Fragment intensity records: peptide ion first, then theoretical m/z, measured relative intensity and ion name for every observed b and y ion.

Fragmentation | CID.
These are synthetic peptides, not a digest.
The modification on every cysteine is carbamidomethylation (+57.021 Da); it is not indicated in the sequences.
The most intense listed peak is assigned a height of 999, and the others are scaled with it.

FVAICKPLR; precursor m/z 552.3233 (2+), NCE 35
175.119[20] [y1]
247.144[174] [b2]
257.179[2] [y4^2+]
288.203[9] [y2]
318.181[239] [b3]
337.194[86] [y5^2+]
360.199[4] [b6^2+]
385.256[196] [y3]
393.736[93] [y6^2+]
408.725[4] [b7^2+]
429.255[999] [y7^2+]
431.265[46] [b4]
465.267[6] [b8^2+]
478.789[157] [y8^2+]
513.351[158] [y4]
591.296[34] [b5]
673.381[608] [y5]
719.391[14] [b6]
786.465[243] [y6]
816.444[6] [b7]
857.503[614] [y7]
929.528[29] [b8]
956.571[12] [y8]

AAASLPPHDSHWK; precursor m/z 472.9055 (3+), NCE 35
143.081[35] [b2]
147.113[5] [y1]
167.100[1] [y2^2+]
214.119[25] [b3]
279.145[1] [y4^2+]
301.151[15] [b4]
333.192[8] [y2]
336.659[4] [y5^2+]
373.203[10] [b8^2+]
405.188[8] [y6^2+]
414.235[41] [b5]
453.714[9] [y7^2+]
470.251[1] [y3]
474.233[1] [b10^2+]
502.241[168] [y8^2+]
511.287[3] [b6]
542.762[6] [b11^2+]
557.283[4] [y4]
558.783[93] [y9^2+]
602.299[257] [y10^2+]
608.340[27] [b7]
635.802[3] [b12^2+]
637.817[999] [y11^2+]
672.310[4] [y5]
673.336[41] [y12^2+]
745.399[15] [b8]
809.369[1] [y6]
860.426[1] [b9]
906.422[1] [y7]
1003.474[2] [y8]

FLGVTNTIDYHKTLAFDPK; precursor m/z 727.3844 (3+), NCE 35
244.166[144] [y2]
261.160[53] [b2]
289.153[1] [y5^2+]
318.181[27] [b3]
345.695[6] [y6^2+]
359.193[6] [y3]
396.219[4] [y7^2+]
417.250[28] [b4]
460.266[3] [y8^2+]
506.261[8] [y4]
518.297[9] [b5]
528.795[5] [y9^2+]
577.298[16] [y5]
610.327[52] [y10^2+]
631.314[6] [b11^2+]
632.340[11] [b6]
667.841[13] [y11^2+]
690.382[11] [y6]
695.362[24] [b12^2+]
733.388[1] [b7]
745.886[8] [b13^2+]
774.906[9] [y13^2+]
791.430[13] [y7]
802.428[19] [b14^2+]
831.928[68] [y14^2+]
837.946[14] [b15^2+]
846.472[12] [b8]
882.452[340] [y15^2+]
911.480[7] [b16^2+]
919.525[6] [y8]
931.986[38] [y16^2+]
960.497[842] [y17^2+]
961.499[340] [b9]
968.994[999] [b17^2+]
1017.039[18] [y18^2+]
1017.520[18] [b18^2+]
1056.584[4] [y9]
1124.562[3] [b10]
1219.647[3] [y10]
1261.621[3] [b11]
1334.674[1] [y11]
1389.716[1] [b12]
1490.764[1] [b13]
1662.849[1] [y14]

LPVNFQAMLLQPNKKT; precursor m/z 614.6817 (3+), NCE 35
211.144[42] [b2]
248.160[19] [y2]
294.179[35] [y5^2+]
310.213[31] [b3]
358.208[14] [y6^2+]
376.255[8] [y3]
414.751[41] [y7^2+]
424.255[20] [b4]
471.293[25] [y8^2+]
490.298[10] [y4]
571.324[444] [b5]
572.331[78] [y10^2+]
587.351[447] [y5]
636.361[41] [y11^2+]
699.382[72] [b6]
709.895[286] [y12^2+]
715.410[36] [y6]
766.916[392] [y13^2+]
770.420[95] [b7]
797.942[17] [b14^2+]
816.451[999] [y14^2+]
828.494[65] [y7]
861.990[266] [b15^2+]
864.977[532] [y15^2+]
901.460[197] [b8]
941.578[32] [y8]
1014.544[184] [b9]
1072.618[7] [y9]
1127.628[23] [b10]
1143.655[19] [y10]
1255.687[39] [b11]
1271.714[2] [y11]
1466.782[1] [b13]
1532.825[1] [y13]

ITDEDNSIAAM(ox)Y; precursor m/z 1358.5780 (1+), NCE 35
400.154[27] [y3]
459.209[36] [b4]
471.191[71] [y4]
574.235[111] [b5]
584.275[166] [y5]
671.307[209] [y6]
688.278[129] [b6]
775.310[186] [b7]
785.350[180] [y7]
888.395[730] [b8]
900.377[168] [y8]
959.432[506] [b9]
1029.419[121] [y9]
1030.469[610] [b10]
1144.446[94] [y10]
1177.504[999] [b11]
1245.494[18] [y11]

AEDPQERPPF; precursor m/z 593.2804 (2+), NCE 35
201.087[64] [b2]
263.139[62] [y2]
316.114[120] [b3]
323.171[1] [y5^2+]
360.192[324] [y3]
387.201[21] [y6^2+]
413.167[11] [b4]
435.727[999] [y7^2+]
462.215[23] [b8^2+]
493.241[759] [y8^2+]
510.741[90] [b9^2+]
516.293[237] [y4]
541.225[47] [b5]
557.762[16] [y9^2+]
645.336[128] [y5]
670.268[161] [b6]
773.394[36] [y6]
826.369[322] [b7]
870.447[276] [y7]
923.422[29] [b8]
985.474[196] [y8]
1020.474[2] [b9]